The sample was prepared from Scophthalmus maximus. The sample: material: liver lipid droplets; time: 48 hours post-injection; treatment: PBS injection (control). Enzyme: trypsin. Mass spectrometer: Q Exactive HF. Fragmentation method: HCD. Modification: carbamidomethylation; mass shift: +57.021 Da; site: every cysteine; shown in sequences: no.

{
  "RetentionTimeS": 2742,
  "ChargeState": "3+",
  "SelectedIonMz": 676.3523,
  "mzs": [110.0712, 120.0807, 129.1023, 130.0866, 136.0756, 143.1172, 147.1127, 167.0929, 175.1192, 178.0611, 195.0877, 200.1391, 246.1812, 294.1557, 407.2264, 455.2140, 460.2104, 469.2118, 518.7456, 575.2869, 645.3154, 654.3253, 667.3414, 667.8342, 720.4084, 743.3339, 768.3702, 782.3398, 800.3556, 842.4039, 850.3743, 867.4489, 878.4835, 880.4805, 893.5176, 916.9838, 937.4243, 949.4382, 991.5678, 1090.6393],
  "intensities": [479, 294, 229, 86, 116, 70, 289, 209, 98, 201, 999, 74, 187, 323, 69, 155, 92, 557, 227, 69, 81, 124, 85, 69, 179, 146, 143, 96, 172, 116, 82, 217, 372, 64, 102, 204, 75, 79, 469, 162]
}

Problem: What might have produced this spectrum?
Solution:
  GHVFEETHVIGTPMFVVK [99%]

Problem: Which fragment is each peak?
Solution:
195.0877  b2
469.2118  b8^2
110.0712  immonium H
991.5678  y9
878.4835  y8
294.1557  b3
120.0807  immonium F
147.1127  y1
129.1023  y1-H2O
518.7456  b9^2
867.4489  y15^2
167.0929  a2
916.9838  y16^2
246.1812  y2
720.4084  y6
800.3556  b7
1090.6393  y10
768.3702  b14^2
654.3253  b12^2
782.3398  b7-H2O
460.2104  b8-H2O^2
130.0866  y1-NH3
645.3154  b12-H2O^2
937.4243  b8
575.2869  b10^2